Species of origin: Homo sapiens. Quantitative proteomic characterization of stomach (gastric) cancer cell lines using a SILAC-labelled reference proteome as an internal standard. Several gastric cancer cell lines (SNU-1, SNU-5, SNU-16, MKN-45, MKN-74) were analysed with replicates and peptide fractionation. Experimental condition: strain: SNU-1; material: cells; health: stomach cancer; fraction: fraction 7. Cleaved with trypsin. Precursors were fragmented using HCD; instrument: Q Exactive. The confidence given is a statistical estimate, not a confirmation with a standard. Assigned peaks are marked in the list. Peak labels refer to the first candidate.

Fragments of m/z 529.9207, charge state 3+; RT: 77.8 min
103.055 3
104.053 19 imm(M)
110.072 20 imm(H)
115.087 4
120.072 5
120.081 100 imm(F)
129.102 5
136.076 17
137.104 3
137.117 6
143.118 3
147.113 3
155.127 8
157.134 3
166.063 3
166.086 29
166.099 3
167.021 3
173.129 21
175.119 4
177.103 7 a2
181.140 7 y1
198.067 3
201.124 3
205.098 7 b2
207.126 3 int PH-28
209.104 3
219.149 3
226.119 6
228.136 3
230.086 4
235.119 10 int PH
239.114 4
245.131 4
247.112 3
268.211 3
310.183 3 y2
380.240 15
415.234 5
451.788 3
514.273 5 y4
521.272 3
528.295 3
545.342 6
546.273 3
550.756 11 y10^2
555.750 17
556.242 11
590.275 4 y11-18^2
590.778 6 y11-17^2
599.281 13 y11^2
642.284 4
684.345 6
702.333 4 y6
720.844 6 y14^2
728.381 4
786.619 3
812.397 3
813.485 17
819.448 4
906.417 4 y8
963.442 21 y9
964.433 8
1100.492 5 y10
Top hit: FGSVPHGGFGMGFER[+6.0201] (99%)
Molecular formula: C66[13C]6H100N20O19S
Theoretical neutral mass: 1586.7396 Da
Explained intensity: 48%
Bonds covered: 10 of 14
Source protein: Asparaginyl-tRNA synthetase (NARS2, Q96I59)
Measured neutral mass: 1586.740 Da